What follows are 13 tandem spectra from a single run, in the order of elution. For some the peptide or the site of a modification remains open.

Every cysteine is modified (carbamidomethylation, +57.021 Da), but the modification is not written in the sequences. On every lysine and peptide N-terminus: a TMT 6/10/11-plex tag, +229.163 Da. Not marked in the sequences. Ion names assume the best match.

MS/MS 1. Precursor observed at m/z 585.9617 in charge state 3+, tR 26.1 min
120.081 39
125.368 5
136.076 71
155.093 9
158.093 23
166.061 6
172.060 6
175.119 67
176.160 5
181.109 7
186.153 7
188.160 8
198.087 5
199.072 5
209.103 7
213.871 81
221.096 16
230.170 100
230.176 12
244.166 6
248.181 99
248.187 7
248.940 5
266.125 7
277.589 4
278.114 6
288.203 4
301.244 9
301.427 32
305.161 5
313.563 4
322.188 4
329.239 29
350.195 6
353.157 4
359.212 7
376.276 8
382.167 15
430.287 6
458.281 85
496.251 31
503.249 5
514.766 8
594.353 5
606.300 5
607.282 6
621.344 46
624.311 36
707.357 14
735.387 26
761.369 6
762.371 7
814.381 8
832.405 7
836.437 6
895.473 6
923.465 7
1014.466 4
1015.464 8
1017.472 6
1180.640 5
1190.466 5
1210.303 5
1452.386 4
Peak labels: y1 +R (175.119), y2 +F (322.188), y4 +SS (496.251), y5 +Q (624.311), y6 +H (761.369), y7 +A (832.405), b1 +V (329.239), b2 +E (458.281), b3 +Y (621.344), b4 +N (735.387), b5 +T (836.437), b6 +S (923.465), y1-NH3 (158.093), y2-NH3 (305.161), y5-H2O (606.300), y5-NH3 (607.282), a1 (301.244), a2 (430.287), a6 (895.473), int. AH-CO (181.109), int. AH (209.103), int. HQ (266.125), int. YN (278.114), int. HQS (353.157), F immonium (120.081), Y immonium (136.076), whole tag (230.170), y6+i (762.371)
Possible sequences:
1) VEYNTSAHQSSFR via the M+1 peak (99%)
Elemental formula: C73[13C]4H116N21[15N]O25
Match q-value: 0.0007
Protein: Intermembrane lipid transfer protein VPS13A (Vps13a, Q5H8C4)

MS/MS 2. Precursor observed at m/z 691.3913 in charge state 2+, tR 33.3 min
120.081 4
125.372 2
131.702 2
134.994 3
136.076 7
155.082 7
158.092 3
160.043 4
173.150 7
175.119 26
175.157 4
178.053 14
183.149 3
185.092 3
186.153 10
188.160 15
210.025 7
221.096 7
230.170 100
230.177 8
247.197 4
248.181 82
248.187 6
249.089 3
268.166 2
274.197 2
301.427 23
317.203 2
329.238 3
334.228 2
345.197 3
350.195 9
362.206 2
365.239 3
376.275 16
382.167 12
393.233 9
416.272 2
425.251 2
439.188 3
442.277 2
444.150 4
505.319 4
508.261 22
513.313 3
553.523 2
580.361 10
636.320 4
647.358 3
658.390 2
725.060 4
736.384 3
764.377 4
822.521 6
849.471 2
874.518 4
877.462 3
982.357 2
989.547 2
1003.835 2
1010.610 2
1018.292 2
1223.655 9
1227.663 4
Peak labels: y1 +K (376.275), y2 +E (505.319), y5 +QQL (874.518), y6 +N(deam) (989.547), b1 +Y (393.233), b2 +N(deam) (508.261), b3 +Q (636.320), b4 +Q (764.377), b5 +L (877.462), a1 (365.239), a4 (736.384), a5 (849.471), Y immonium (136.076), whole tag (230.170)
Possible sequences:
1) YN(deam)QQLEK (75%)

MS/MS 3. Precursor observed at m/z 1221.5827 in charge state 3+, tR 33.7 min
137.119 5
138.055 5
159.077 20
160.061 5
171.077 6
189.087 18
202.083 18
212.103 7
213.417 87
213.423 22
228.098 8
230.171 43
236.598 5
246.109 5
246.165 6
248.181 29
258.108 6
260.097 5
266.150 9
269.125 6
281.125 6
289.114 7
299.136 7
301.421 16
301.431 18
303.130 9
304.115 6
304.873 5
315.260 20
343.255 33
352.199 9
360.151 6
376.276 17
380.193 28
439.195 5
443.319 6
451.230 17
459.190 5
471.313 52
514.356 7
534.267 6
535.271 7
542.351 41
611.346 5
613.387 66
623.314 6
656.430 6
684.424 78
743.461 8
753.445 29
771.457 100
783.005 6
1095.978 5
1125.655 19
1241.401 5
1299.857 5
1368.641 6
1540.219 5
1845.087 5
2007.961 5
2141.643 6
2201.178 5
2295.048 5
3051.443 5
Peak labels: b1 +I (343.255), b2 +Q (471.313), b3 +A (542.351), b4 +A (613.387), b5 +A (684.424), b6 +S (771.457), y2-H2O (189.087), y3-H2O (303.130), y3-NH3 (304.115), b6-H2O (753.445), a1 (315.260), a2 (443.319), a3 (514.356), a5 (656.430), a6 (743.461), int. AS (159.077), int. SN (202.083), int. SAS-H2O (228.098), int. SAS (246.109), int. PPA (266.150), int. SNS (289.114), int. SASN (360.151), int. PPAN (380.193), int. PPANA (451.230), whole tag (230.171)
Possible sequences:
1) IQAAASPPANATAASDTNAGDRGQTNNAASASASNST via the M+2 peak (30%)
2) IQAAASPPANATAASDTNAGDRGQTN(deam)NAASASASNST via the M+1 peak (10%)
3) IQAAASPPANATAASDTNAGDRGQTNN(deam)AASASASNST via the M+1 peak (10%)
4) IQAAASPPANATAASDTN(deam)AGDRGQTNNAASASASNST via the M+1 peak (10%)

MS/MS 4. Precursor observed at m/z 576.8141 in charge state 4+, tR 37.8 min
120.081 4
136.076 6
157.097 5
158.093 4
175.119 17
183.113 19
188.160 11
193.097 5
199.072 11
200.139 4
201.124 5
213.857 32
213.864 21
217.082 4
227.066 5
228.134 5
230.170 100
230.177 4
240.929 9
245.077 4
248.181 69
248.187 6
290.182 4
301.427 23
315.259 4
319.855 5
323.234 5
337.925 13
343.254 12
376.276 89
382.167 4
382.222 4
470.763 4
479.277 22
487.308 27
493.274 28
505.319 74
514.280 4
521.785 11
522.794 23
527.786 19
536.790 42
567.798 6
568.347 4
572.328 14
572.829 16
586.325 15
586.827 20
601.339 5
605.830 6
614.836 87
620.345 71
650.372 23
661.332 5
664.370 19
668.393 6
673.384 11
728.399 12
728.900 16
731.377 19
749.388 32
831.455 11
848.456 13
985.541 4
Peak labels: y1 +K (376.276), y2 +E (505.319), y3 +D (620.345), y4 +E (749.388), y5 +V (848.456), b6 (985.541), b6²⁺ (493.274), b7²⁺ +S (536.790), b8²⁺ +V (586.325), b9²⁺ +G (614.836), b10²⁺ +V (664.370), y2-H2O (487.308), y4-H2O (731.377), b4-NH3 (668.393), b5-NH3 (831.455), b7-H2O²⁺ (527.786), b9-H2O²⁺ (605.830), int. VG (157.097), int. ED-CO (217.082), int. ED-H2O (227.066), int. ED (245.077), Y immonium (136.076), whole tag (230.170), b8²⁺+i (586.827)
Possible sequences:
1) GLREYHSVGVQ(deam)VEDEK (65%)
2) GLREYHSVGVQVEDEK via the M+1 peak (25%)
Protein: Disks large-associated protein 2 (Dlgap2, Q8BJ42)

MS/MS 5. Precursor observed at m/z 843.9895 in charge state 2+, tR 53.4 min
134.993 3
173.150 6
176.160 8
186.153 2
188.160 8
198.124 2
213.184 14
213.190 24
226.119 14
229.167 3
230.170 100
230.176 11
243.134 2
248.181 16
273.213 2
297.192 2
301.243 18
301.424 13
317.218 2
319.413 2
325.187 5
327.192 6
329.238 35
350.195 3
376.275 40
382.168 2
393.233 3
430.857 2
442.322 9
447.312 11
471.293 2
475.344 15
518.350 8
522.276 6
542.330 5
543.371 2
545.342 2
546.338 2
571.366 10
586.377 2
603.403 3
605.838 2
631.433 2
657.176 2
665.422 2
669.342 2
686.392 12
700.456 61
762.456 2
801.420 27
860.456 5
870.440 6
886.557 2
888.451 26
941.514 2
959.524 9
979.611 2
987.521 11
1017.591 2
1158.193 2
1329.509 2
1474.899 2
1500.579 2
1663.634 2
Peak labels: y1 +K (376.275), y2 +V (475.344), y3 +Q (603.403), y4 +P (700.456), y6 +SV (886.557), b1 +V (329.238), b2 +L (442.322), b3 +E (571.366), b4 +D (686.392), b5 +N(deam) (801.420), b6 +S (888.451), b7 +V (987.521), y3-NH3 (586.377), b6-H2O (870.440), a1 (301.243), a3 (543.371), a6 (860.456), a7 (959.524), int. PQ-CO (198.124), int. PQ (226.119), int. LE (243.134), int. VPQ (325.187), whole tag (230.170)
Possible sequences:
1) VLEDN(deam)SVPQVK (99%)
Elemental formula: C69[13C]8H129N15[15N]2O24
Mass error: +2.3 ppm
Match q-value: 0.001
Protein: Pyruvate dehydrogenase E1 component subunit beta, mitochondrial (Pdhb, Q9D051)

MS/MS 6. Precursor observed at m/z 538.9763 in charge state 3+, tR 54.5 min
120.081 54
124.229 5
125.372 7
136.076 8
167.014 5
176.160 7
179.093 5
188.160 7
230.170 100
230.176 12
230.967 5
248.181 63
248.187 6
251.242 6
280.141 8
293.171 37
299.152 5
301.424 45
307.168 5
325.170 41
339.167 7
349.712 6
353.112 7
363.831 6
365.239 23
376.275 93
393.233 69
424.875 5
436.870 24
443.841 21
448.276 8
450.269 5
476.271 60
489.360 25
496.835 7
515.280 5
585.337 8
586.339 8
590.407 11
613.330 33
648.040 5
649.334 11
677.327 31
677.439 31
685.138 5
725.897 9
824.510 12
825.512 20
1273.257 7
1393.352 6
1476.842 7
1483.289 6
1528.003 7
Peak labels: y1 +K (376.275), y2 +I (489.360), y3 +T (590.407), y4 +S (677.439), y5 +F (824.510), b1 +Y (393.233), b3 +M(ox)H (677.327), b3²⁺ (339.167), b2-CH4SO (476.271), b3-CH4SO (613.330), a1 (365.239), a3 (649.334), F immonium (120.081), Y immonium (136.076), whole tag (230.170), y5+i (825.512)
Possible sequences:
1) YM(ox)HLFSTIK via the M+1 peak (90%)
2) YMH(ox)LFSTIK via the M+1 peak (5%)
Elemental formula: C70[13C]8H122N14[15N]2O18S
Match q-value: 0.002
Protein: Ciliary neurotrophic factor receptor subunit alpha (Cntfr, O88507)

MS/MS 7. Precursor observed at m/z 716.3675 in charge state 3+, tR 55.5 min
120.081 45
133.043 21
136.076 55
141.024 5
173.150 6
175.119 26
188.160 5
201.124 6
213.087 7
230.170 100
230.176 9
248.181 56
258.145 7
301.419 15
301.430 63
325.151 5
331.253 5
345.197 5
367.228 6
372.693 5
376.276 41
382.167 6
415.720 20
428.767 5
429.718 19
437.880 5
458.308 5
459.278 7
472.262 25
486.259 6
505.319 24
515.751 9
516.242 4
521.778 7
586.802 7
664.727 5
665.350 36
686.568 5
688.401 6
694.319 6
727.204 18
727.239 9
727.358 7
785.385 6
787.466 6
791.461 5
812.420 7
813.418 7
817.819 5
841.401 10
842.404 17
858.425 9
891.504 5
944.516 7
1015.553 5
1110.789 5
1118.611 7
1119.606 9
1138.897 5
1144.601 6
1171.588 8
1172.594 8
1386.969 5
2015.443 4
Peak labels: y1 +K (376.276), y2 +E (505.319), y3 +C (665.350), y4 +F (812.420), b1 +D (345.197), b4²⁺ +REN (372.693), b5 +N (858.425), b5²⁺ (429.718), b6²⁺ +I (486.259), b7²⁺ +A (521.778), b8 +E (1171.588), b4-NH3 (727.358), b5-NH3 (841.401), F immonium (120.081), C(cam) immonium (133.043), Y immonium (136.076), whole tag (230.170), y4+i (813.418), b5-NH3+i (842.404), b8+i (1172.594)
Possible sequences:
1) DRENNIAEYFCEK via the M+1 peak (90%)
Elemental formula: C87[13C]8H146N22[15N]2O30S
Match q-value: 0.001
Protein: Centrosome-associated protein 350 (Cep350, E9Q309)

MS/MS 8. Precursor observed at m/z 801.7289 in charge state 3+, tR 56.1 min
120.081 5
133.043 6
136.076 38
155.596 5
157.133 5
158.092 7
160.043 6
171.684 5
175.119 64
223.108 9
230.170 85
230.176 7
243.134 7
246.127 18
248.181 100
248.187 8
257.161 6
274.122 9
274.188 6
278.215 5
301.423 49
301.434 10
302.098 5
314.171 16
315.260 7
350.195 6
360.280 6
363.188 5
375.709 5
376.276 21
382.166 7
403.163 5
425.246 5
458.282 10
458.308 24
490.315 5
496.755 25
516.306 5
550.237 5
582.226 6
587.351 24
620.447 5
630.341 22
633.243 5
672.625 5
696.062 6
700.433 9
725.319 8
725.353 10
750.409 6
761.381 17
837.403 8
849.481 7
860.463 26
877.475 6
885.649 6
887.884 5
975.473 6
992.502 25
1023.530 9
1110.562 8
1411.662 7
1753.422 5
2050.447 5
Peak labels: y1 +R (175.119), y2 +V (274.188), y4 +AI (458.308), y5 +E (587.351), y6 +L (700.433), y7 +C (860.463), y8 +Y (1023.530), y9 +S (1110.562), b6 (877.475), b7 +D (992.502), b7²⁺ (496.755), y1-NH3 (158.092), y2-NH3 (257.161), b4-NH3 (630.341), b5-NH3 (761.381), b7-NH3 (975.473), a6 (849.481), int. DGE (302.098), int. LEA (314.171), int. CLE (403.163), C(cam) immonium (133.043), Y immonium (136.076), whole tag (230.170)
Possible sequences:
1) RSSSMVDGENSYCLEAIVR via the M+1 peak (95%)
Elemental formula: C96[13C]4H165N28[15N]O35S2
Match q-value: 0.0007
Protein: Unconventional myosin-Vb (Myo5b, P21271)

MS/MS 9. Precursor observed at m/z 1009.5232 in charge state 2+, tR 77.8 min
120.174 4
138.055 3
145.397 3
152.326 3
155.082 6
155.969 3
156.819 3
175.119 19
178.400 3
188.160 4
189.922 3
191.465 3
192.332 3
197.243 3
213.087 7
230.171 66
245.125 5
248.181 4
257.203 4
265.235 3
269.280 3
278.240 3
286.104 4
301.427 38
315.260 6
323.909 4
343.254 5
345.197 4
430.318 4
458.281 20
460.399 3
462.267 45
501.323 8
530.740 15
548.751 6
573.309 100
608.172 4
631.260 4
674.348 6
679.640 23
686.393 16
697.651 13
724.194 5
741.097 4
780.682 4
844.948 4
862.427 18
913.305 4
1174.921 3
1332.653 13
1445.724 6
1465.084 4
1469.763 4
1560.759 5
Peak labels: y1 +R (175.119), y4 +LSS (462.267), y6 +PD (674.348), y8 +TS (862.427), b1 +I (343.254), b2 +D (458.281), b3 +D (573.309), b4 +I (686.393), y2-NH3 (245.125), a1 (315.260), int. PG (155.082), int. PD (213.087), whole tag (230.171)
Possible sequences:
1) IDDIPGLSDTSPDLSSR via the M+1 peak (99%)
Elemental formula: C82[13C]4H142N21[15N]O33
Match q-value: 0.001

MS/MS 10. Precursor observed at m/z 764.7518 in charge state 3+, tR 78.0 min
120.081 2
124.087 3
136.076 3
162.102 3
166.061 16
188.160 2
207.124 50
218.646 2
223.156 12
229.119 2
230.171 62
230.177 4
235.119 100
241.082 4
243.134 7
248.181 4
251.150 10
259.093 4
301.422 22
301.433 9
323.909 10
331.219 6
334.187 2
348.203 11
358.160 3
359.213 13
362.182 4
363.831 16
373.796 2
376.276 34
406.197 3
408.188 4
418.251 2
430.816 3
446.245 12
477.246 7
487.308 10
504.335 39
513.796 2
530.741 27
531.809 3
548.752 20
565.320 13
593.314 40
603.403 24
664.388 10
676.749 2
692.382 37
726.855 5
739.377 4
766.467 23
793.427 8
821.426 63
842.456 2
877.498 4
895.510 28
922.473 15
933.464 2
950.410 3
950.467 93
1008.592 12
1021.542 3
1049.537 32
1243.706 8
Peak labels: y1 +K (376.276), y2 +Q (504.335), y3 +V (603.403), y4 +Y (766.467), y5 +E (895.510), y6 +I (1008.592), b1 +E (359.213), b2 +S (446.245), b3 +F (593.314), b4 +V (692.382), b5 +E (821.426), b6 +E (950.467), b7 +V (1049.537), y2-NH3 (487.308), y5-H2O (877.498), a1 (331.219), a2 (418.251), a3 (565.320), a4 (664.388), a5 (793.427), a6 (922.473), a7 (1021.542), int. PH-CO (207.124), int. HI-CO (223.156), int. VE (229.119), int. PH (235.119), int. EE-H2O (241.082), int. IE (243.134), int. HI (251.150), int. EE (259.093), int. VPH (334.187), int. PHI (348.203), int. VEE (358.160), int. IEY (406.197), int. PHIE (477.246), int. PHIEYV (739.377), F immonium (120.081), Y immonium (136.076), whole tag (230.171)
Possible sequences:
1) ESFVEEVPHIEYVQK via the M+1 peak (99%)
Elemental formula: C100[13C]8H165N21[15N]2O31
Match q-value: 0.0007
Protein: Centrosome-associated protein ALMS1 (Alms1, Q8K4E0)

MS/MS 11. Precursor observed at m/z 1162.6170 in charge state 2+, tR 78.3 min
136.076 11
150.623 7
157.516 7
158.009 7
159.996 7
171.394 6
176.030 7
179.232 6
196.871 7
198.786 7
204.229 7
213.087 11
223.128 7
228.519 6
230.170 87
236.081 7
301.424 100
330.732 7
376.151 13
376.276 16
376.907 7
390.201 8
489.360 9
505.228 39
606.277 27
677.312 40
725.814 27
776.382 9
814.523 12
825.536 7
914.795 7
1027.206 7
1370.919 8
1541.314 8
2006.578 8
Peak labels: y1 +K (376.276), y2 +L (489.360), y5 +PEV (814.523), b1 +C (390.201), b2 +D (505.228), b3 +T (606.277), b4 +A (677.312), b5 +V (776.382), int. PDY (376.151), Y immonium (136.076), whole tag (230.170)
Possible sequences:
1) CDTAVGTPDYISPEVLK via the M+1 peak (99%)
Elemental formula: C97[13C]8H169N21[15N]2O33S
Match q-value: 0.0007

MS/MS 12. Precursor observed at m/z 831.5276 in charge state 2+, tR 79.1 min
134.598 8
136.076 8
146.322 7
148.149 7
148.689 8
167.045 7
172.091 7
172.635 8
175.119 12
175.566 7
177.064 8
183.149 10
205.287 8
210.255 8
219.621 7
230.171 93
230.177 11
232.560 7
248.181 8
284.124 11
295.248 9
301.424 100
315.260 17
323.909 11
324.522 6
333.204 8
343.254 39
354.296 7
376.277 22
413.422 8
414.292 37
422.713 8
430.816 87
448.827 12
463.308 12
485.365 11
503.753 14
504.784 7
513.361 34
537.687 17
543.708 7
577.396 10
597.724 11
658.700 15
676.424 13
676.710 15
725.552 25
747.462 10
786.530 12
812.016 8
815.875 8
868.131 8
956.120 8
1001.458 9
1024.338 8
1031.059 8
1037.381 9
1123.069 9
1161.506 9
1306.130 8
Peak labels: y1 +K (376.277), y2 +S (463.308), y5 +PII (786.530), b1 +I (343.254), b2 +A (414.292), b3 +V (513.361), b4 +Y (676.424), b5 +A (747.462), a1 (315.260), a3 (485.365), Y immonium (136.076), whole tag (230.171)
Possible sequences:
1) IAVYAQPIISK via the M+1 peak (99%)
Elemental formula: C73[13C]8H135N15[15N]2O19
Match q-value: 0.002
Protein: Ryanodine receptor 3 (Ryr3, A2AGL3)

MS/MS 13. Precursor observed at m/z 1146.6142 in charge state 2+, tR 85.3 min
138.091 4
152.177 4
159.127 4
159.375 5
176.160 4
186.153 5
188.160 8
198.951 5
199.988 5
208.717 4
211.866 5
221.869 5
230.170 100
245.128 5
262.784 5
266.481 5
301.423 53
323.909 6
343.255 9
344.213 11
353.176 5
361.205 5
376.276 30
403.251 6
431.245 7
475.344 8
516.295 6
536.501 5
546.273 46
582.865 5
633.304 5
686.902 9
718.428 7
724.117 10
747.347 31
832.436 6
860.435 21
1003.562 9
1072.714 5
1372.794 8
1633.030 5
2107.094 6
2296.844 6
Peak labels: y1 +K (376.276), y2 +V (475.344), y4 +NE (718.428), y7 +GLD (1003.562), b1 +N (344.213), b2 +S (431.245), b3 +D (546.273), b4 +S (633.304), b5 +N (747.347), b6 +L (860.435), a2 (403.251), a6 (832.436), whole tag (230.170)
Possible sequences:
1) NSDSNLLSLDGLDNEVK via the M+1 peak (99%)
Elemental formula: C91[13C]8H165N23[15N]2O36
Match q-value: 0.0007
Protein: Trafficking protein particle complex 8 (Trappc8, A0A286YCX6)

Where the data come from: Biological source: Mus musculus. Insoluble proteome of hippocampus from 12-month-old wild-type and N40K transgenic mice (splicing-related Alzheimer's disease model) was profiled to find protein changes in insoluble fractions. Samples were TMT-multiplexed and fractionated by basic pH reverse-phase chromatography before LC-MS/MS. Experimental condition: run type: fraction series; material: hippocampus; time: 12 months of age; extract: RIPA-insoluble fraction (8 M urea, 2% SDS); tmt mix: wild type and N40K transgenic; fraction: 35. Protease used: trypsin. Instrument = Q Exactive HF; fragmentation = HCD.